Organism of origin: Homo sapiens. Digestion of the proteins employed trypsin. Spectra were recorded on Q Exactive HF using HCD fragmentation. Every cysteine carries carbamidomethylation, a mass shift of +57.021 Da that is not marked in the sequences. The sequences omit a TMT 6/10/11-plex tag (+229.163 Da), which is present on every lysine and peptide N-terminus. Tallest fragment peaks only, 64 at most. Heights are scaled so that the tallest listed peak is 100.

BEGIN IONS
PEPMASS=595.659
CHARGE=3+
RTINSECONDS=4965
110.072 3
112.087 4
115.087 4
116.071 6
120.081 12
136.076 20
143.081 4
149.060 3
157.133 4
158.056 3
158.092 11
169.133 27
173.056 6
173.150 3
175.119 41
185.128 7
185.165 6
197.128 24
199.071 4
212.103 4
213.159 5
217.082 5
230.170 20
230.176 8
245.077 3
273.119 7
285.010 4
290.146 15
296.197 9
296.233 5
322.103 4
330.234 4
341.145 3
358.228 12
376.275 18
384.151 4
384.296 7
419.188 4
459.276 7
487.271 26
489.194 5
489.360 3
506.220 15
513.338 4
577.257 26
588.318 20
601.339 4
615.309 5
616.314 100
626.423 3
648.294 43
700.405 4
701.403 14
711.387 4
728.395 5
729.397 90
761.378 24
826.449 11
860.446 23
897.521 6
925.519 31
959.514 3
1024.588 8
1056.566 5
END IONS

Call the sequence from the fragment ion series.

Neutral precursor mass: 1783.955 Da, from m/z 595.659 at charge 3+.

Stepping through the y ions from the C-terminus, beginning from water plus a proton (19.018):
y1 175.119: +156.101 = R
y2 290.146: +115.027 = D
y3 419.188: +129.042 = E
y4 506.220: +87.032 = S
y5 577.257: +71.037 = A
y6 648.294: +71.037 = A
y7 761.378: +113.084 = L/I
y8 860.446: +99.068 = V
y9 959.514: +99.068 = V
y10 1056.566: +97.052 = P
Beyond the last y ion, up to the whole peptide (MH+): 728.40 = unidentified residues

b ladder (N-terminus first), start = proton (1.007):
b1 358.228: +357.221 = Q with the terminal +229.16
b2 487.271: +129.043 = E
b3 616.314: +129.043 = E
b4 729.397: +113.083 = L/I
b5 826.449: +97.052 = P
b6 925.519: +99.070 = V
b7 1024.588: +99.069 = V

The peptide assignment is QEEIPVVIAASEDR, for which the calculated mass is 1783.952 Da. The steps do not tell L from I, so the letters chosen there are not shown by the ladders.

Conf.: 99%
Ion assignments: 175.12 (y1) | 290.15 (y2) | 419.19 (y3) | 506.22 (y4) | 577.26 (y5) | 648.29 (y6) | 761.38 (y7) | 860.45 (y8) | 959.51 (y9) | 1056.57 (y10) | 358.23 (b1) | 487.27 (b2) | 616.31 (b3) | 729.40 (b4) | 826.45 (b5) | 925.52 (b6) | 1024.59 (b7) | 158.09 (y1-NH3) | 273.12 (y2-NH3) | 489.19 (y4-NH3) | 711.39 (b4-H2O) | 330.23 (a1) | 459.28 (a2) | 588.32 (a3) | 701.40 (a4) | 897.52 (a6) | 115.09 (internal AA-CO) | 143.08 (internal AA) | 157.13 (internal IA-CO) | 169.13 (internal PV-CO) | 185.13 (internal IA) | 185.17 (internal VI-CO) | 197.13 (internal PV) | 199.07 (internal SE-H2O) | 213.16 (internal VI) | 217.08 (internal SE) | 245.08 (internal ED) | 296.20 (internal PVV) | 112.09 (R-NH3 immonium) | 230.17 (intact tag)